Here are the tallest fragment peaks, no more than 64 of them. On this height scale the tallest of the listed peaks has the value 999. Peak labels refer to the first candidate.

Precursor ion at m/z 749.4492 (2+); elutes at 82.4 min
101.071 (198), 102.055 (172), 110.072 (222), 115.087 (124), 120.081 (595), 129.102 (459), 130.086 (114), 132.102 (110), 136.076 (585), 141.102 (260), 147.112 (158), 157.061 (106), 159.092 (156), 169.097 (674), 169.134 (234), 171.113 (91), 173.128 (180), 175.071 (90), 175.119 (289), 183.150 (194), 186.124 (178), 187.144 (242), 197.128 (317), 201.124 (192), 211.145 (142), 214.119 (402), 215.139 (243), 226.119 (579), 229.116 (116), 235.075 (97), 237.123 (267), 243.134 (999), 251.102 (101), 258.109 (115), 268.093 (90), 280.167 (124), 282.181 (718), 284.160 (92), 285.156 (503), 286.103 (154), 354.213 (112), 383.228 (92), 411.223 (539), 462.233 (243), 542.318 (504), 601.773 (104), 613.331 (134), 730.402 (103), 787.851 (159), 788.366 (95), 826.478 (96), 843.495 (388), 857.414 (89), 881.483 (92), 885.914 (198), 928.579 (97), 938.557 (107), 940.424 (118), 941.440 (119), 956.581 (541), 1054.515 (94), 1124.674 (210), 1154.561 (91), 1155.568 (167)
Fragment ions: [(132.102, "y1"), (542.318, "y5"), (730.402, "b7"), (843.495, "b8"), (956.581, "b9"), (1124.674, "b11"), (243.134, "y2-H2O"), (826.478, "b8-NH3"), (928.579, "a9"), (282.181, "int. IPA"), (411.223, "int. PALE"), (101.071, "imm Q"), (102.055, "imm E")]
Top candidate: KISSVQSIIPALEL (0.80)

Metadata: In terms of species, the sample is from Drosophila melanogaster. The protease here was trypsin. Acquired on Q Exactive with HCD.